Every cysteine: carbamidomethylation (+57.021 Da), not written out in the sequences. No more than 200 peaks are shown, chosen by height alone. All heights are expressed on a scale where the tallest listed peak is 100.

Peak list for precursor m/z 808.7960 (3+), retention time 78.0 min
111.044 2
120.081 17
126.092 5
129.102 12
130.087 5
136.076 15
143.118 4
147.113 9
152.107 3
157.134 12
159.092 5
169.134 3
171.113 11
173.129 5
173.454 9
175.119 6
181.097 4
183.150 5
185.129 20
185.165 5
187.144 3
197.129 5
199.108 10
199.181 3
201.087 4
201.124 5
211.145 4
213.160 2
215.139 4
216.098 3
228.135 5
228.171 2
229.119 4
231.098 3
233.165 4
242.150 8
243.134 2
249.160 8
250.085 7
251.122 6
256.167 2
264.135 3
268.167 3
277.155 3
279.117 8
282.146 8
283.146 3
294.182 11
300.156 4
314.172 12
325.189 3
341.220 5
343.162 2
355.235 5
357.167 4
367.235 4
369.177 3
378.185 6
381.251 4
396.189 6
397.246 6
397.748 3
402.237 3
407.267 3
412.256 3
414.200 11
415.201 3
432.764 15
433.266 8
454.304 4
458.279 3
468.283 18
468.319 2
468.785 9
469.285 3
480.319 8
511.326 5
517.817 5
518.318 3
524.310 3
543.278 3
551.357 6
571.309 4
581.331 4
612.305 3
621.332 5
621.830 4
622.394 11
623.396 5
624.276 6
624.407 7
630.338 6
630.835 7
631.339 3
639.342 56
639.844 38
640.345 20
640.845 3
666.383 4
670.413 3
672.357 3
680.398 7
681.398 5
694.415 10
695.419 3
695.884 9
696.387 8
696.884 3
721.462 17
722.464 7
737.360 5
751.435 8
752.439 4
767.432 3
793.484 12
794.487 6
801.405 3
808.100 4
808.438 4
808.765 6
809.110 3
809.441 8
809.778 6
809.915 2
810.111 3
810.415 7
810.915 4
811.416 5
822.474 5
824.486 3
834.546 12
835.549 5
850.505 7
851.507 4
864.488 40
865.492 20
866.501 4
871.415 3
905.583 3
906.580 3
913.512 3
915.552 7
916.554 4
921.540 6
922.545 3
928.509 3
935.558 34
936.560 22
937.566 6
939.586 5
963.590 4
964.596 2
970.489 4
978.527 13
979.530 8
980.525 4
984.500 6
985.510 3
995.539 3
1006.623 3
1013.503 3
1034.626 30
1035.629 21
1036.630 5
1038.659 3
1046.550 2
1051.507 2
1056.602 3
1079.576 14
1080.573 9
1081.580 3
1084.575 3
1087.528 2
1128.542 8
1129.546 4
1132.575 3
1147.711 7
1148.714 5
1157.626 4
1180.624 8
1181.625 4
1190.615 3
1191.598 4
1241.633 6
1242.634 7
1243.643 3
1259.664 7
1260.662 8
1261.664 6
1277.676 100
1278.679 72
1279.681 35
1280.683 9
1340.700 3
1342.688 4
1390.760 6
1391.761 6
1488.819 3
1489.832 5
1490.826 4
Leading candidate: IAEPIGLVAAVIPTTNPTSTAIFK
Match confidence: 99%
Modifications: none
Elemental formula: C112H186N26O33
Precursor error: -0.6 ppm
Explained intensity: 62%
Bond coverage: 18 of 23
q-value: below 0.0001
Neutral mass: 2423.366 Da
Ion assignments:
120.081 → immonium F
129.102 → y1-H2O+
130.087 → y1-NH3+
143.118 → internal-IG-CO
147.113 → y1+
157.134 → a2+
171.113 → internal-IG
181.097 → internal-PT-H2O
183.150 → internal-PI-CO
185.129 → b2+
185.165 → internal-LV-CO
199.108 → internal-PT
201.087 → internal-AE
211.145 → internal-PI
213.160 → internal-LV
216.098 → internal-TN
242.150 → internal-VAA
268.167 → internal-PIG
277.155 → y2-NH3+
282.146 → internal-PTT-H2O
283.146 → internal-PTT-H2O isotope
294.182 → y2+
300.156 → internal-PTT
314.172 → b3+
341.220 → internal-GLVA
355.235 → internal-LVAA
381.251 → internal-PIGL
407.267 → y3+
414.200 → internal-PTTN
415.201 → internal-PTTN isotope
480.319 → internal-PIGLV
524.310 → b5+
551.357 → internal-PIGLVA
571.309 → internal-PTSTAI
581.331 → b6+
630.338 → y12-H2O++
630.835 → y12-NH3++
631.339 → y12-NH3++ isotope
639.342 → y12++
639.844 → y12++ isotope
640.345 → y12++ 2nd isotope
640.845 → y12++ 3rd isotope
666.383 → y6+
694.415 → b7+
695.419 → b7+ isotope
695.884 → y13++
696.387 → y13++ isotope
696.884 → y13++ 2nd isotope
767.432 → y7+
793.484 → b8+
794.487 → b8+ isotope
864.488 → y8+
865.492 → y8+ isotope
866.501 → y8+ 2nd isotope
935.558 → b10+
936.560 → b10+ isotope
937.566 → b10+ 2nd isotope
978.527 → y9+
979.530 → y9+ isotope
980.525 → y9+ 2nd isotope
1034.626 → b11+
1035.629 → b11+ isotope
1036.630 → b11+ 2nd isotope
1079.576 → y10+
1080.573 → y10+ isotope
1081.580 → y10+ 2nd isotope
1147.711 → b12+
1148.714 → b12+ isotope
1180.624 → y11+
1181.625 → y11+ isotope
1259.664 → y12-H2O+
1260.662 → y12-H2O+ isotope
1261.664 → y12-H2O+ 2nd isotope
1277.676 → y12+
1278.679 → y12+ isotope
1279.681 → y12+ 2nd isotope
1280.683 → y12+ 3rd isotope
1390.760 → y13+
1391.761 → y13+ isotope
1489.832 → y14+
1490.826 → y14+ isotope

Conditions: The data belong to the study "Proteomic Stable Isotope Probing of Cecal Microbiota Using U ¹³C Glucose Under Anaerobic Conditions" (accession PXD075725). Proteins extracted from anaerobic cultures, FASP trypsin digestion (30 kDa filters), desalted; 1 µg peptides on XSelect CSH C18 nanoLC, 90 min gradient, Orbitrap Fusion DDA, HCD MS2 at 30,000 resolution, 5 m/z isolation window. Sample details: organism: mouse cecal microbiota; treatment: 100% U-13C glucose labelling; medium: deoxygenated M9 medium with 0.3 g/L sodium thioglycolate; setting: anaerobic incubation. Digestion protease: trypsin. Instrument = Orbitrap Fusion Lumos; fragmentation = HCD.